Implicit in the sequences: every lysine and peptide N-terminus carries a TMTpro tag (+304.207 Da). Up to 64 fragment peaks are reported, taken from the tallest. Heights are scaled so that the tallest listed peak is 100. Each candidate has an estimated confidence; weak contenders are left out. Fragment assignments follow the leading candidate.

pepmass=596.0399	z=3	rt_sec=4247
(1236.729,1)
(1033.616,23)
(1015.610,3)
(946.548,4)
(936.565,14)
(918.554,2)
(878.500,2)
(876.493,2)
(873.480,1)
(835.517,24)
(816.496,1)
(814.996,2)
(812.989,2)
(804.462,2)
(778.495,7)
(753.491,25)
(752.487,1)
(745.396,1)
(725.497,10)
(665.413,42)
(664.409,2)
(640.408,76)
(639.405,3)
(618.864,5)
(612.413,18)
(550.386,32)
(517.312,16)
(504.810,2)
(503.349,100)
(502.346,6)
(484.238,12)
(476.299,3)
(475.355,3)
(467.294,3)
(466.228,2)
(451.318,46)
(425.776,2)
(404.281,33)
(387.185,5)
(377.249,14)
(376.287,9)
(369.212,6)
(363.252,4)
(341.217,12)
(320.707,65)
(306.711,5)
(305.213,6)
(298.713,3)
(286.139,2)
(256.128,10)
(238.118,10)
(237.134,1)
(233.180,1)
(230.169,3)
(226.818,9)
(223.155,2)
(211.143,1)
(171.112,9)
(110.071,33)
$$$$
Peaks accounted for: y1+ +K 451.32; y2+ +V 550.39; y3+ +D 665.41; y4+ +I 778.50; y5+ +G 835.52; y6+ +T 936.57; y7+ +P 1033.62; y7++ 517.31; b1+ +V 404.28; b2+ +V 503.35; b3+ +H 640.41; b3++ 320.71; b4+ +L 753.49; b4++ 377.25; b5++ +P 425.78; b6++ +T 476.30; b7++ +G 504.81; b9+ +ID 1236.73; b9++ 618.86; y6-H2O+ 918.55; y7-H2O+ 1015.61; b6-H2O++ 467.29; a1+ 376.29; a2+ 475.36; a3+ 612.41; a4+ 725.50; internal GI 171.11; internal LP 211.14; internal VH 237.13; internal PTG-H2O 238.12; internal PTG 256.13; internal GID 286.14; internal LPTG 369.21; internal TGID 387.19; internal PTGID 484.24; Imm-H 110.07; intact tag 305.21
Peptide: VVHLPTGIDVK 75% or VVHIPTGIDVK 25%
The sequence fits with Ile and with Leu.
Precursor neutral mass: 1785.098 Da

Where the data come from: Origin (species): Bdellovibrio bacteriovorus HD100. Experimental condition: strain: HD100 and K-12 MG1655; material: cell pellet; genotype: wild type; medium: Ca/HEPES buffer. The peptides come from proteins digested with trypsin. The experiment used Orbitrap Fusion Lumos as its mass spectrometer.